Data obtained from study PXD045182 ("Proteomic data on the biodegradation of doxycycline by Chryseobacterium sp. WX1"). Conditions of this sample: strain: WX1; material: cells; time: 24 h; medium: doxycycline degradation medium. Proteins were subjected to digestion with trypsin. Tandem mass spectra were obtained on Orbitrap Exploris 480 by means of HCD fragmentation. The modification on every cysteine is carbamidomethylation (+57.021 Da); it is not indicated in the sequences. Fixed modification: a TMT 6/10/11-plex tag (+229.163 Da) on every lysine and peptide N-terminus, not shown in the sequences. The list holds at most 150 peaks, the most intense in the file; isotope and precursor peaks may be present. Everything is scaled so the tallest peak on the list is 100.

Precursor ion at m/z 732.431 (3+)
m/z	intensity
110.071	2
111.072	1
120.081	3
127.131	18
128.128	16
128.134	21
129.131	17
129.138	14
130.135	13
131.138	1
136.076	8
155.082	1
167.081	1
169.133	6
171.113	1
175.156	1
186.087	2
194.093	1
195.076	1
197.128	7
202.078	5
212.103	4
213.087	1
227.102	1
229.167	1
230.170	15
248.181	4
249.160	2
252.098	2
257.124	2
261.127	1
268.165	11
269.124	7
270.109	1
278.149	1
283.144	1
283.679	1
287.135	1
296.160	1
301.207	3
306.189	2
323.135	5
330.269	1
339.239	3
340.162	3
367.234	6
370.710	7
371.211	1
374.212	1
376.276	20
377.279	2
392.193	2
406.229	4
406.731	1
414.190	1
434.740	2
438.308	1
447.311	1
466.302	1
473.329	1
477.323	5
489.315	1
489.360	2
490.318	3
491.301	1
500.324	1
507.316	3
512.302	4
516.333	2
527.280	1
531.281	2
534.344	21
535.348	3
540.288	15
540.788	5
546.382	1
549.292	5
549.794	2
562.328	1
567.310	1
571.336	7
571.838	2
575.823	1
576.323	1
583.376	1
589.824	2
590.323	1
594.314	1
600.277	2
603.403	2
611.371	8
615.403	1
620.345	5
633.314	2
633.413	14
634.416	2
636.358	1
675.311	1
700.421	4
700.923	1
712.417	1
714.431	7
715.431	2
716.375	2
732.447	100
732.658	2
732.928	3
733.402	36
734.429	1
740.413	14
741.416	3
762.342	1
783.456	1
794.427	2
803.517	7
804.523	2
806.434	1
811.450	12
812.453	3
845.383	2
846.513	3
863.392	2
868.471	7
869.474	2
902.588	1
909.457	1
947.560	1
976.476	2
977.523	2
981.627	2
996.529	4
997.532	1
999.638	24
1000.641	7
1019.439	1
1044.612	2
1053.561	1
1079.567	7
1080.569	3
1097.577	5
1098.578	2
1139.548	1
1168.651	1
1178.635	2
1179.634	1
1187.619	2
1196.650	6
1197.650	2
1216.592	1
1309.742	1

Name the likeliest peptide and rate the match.
APNVEAGQTVPVAVVGTK 99%

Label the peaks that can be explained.
- 127.131: reporter
- 128.128: reporter
- 128.134: reporter
- 129.131: reporter
- 129.138: reporter
- 130.135: reporter
- 131.138: reporter
- 169.133: int. VP-CO
- 171.113: int. VA
- 186.087: int. GQ
- 197.128: int. VP
- 212.103: int. PN
- 230.170: whole tag
- 257.124: int. AGQ
- 268.165: int. PVA
- 269.124: int. GQT-H2O
- 287.135: int. GQT
- 301.207: b1
- 367.234: int. VPVA
- 376.276: y1
- 377.279: y1 isotope
- 466.302: int. PVAVV
- 477.323: y2
- 500.324: y8^2
- 512.302: b3
- 516.333: y3-H2O
- 534.344: y3
- 535.348: y3 isotope
- 583.376: a4
- 611.371: b4
- 615.403: y4-H2O
- 633.413: y4
- 634.416: y4 isotope
- 712.417: a5
- 740.413: b5
- 741.416: b5 isotope
- 783.456: a6
- 794.427: b6-NH3
- 803.517: y6
- 804.523: y6 isotope
- 811.450: b6
- 812.453: b6 isotope
- 868.471: b7
- 869.474: b7 isotope
- 902.588: y7
- 981.627: y8-H2O
- 996.529: b8
- 997.532: b8 isotope
- 999.638: y8
- 1000.641: y8 isotope
- 1079.567: b9-H2O
- 1080.569: b9-H2O isotope
- 1097.577: b9
- 1098.578: b9 isotope
- 1168.651: a10
- 1178.635: b10-H2O
- 1179.634: b10-H2O isotope
- 1196.650: b10
- 1197.650: b10 isotope

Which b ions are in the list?
b1, b3, b4, b5, b6, b7, b8, b9 and b10.

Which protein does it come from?
Phenylalanine--tRNA ligase beta subunit (pheT, A0AAD1DVN0, Chryseobacterium indologenes), residues 84 to 101; number of other genes with the same peptide: 1.